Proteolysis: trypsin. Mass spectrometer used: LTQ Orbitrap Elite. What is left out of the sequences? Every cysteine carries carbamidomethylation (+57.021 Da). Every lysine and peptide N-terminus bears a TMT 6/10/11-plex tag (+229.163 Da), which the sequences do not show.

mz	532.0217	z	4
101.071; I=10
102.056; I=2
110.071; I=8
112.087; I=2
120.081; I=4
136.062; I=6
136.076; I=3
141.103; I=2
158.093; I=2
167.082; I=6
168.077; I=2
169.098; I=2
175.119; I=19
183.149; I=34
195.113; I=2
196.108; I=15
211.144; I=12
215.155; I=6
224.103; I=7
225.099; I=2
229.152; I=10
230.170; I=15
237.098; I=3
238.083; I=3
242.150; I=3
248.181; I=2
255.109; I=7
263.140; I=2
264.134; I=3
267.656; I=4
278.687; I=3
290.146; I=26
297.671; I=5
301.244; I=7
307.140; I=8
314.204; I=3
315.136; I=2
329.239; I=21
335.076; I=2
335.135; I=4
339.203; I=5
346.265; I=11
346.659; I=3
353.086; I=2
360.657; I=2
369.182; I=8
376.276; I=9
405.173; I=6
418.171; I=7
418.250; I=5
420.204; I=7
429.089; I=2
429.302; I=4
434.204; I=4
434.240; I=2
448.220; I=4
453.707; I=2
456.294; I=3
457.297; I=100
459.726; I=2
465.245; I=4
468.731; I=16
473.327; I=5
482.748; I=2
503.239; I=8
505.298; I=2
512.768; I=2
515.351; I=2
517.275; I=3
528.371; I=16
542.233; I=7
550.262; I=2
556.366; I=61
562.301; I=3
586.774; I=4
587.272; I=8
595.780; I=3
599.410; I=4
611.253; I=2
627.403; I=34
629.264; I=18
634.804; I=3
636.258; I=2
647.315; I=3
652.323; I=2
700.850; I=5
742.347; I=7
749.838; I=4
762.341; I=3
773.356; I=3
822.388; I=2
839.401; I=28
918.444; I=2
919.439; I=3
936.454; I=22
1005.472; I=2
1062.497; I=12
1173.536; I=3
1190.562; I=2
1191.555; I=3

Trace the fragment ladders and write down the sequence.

Precursor m/z 532.0217 at 4+ works out to 2124.058 Da neutral mass.

With water plus a proton (19.018) as the starting point, the y ladder from the C-terminus reads:
y1 175.119: +156.101 = R
y2 290.146: +115.027 = D
y3 405.173: +115.027 = D
y4 542.233: +137.060 = H
y5 629.264: +87.031 = S
y6 742.347: +113.083 = L/I
y7 839.401: +97.054 = P
y8 936.454: +97.053 = P
From the last y ion to the intact peptide (MH+): 1188.61 = a gap of unknown composition

b ladder as read from the N-terminus, with a proton (1.007) as the base:
b1 329.239: +328.232 = V with the terminal +229.16
b2 457.297: +128.058 = Q
b3 556.366: +99.069 = V
b4 627.403: +71.037 = A

Across the two ladders, b 627.403 to the complement of y 936.454: 562.22 = a gap of unknown composition

Sequence with mass gaps: VQVA<562.22>PPLSHDDR. L stands for leucine or isoleucine, which have the same mass.

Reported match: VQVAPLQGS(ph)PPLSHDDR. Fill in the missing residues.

Gap 562.22 -> PLQGS(ph) (562.215)
Peptide mass: 2124.057 Da (calculated).

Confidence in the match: confident
Fragment annotation:
101.071: immonium Q
110.071: immonium H
112.087: immonium R-17
141.103: internal-AP-28
158.093: y1-17
169.098: internal-AP
175.119: y1
183.149: internal-PL-28
195.113: internal-PP
211.144: internal-PL
225.099: internal-SH
230.170: whole tag
242.150: internal-LQ
290.146: y2
301.244: a1
315.136: y5^2+
329.239: b1
335.076: internal-QGS(ph)-18
339.203: internal-PLQ
353.086: internal-QGS(ph)
405.173: y3
420.204: y7^2+
429.302: a2
457.297: b2
459.726: y8-18^2+
468.731: y8^2+
503.239: y9-98^2+
528.371: a3
542.233: y4
550.262: internal-PLSHD
556.366: b3
595.780: y11-98^2+
599.410: a4
611.253: y5-18
627.403: b4
629.264: y5
636.258: y11-17^2+
647.315: internal-PPLSHD
652.323: y12-98^2+
700.850: y13-98^2+
742.347: y6
749.838: y13^2+
839.401: y7
918.444: y8-18
936.454: y8
1005.472: y9-98
1062.497: y10-98
1190.562: y11-98